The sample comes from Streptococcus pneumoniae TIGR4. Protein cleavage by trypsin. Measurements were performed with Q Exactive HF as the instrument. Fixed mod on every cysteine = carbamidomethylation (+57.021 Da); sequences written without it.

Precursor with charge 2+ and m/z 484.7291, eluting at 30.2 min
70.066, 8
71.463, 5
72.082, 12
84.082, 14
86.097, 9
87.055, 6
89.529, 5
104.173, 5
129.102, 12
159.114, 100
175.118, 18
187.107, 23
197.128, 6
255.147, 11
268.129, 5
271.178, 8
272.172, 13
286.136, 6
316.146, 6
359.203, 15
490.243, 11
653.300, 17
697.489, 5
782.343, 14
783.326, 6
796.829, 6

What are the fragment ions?
175.118: y1 | 272.172: y2 | 359.203: y3 | 490.243: y4 | 653.300: y5 | 782.343: y6 | 187.107: b2 | 316.146: b3 | 255.147: y2-17 | 159.114: a2 | 70.066: P immonium | 72.082: V immonium

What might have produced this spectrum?
SVEYMSPR, almost certain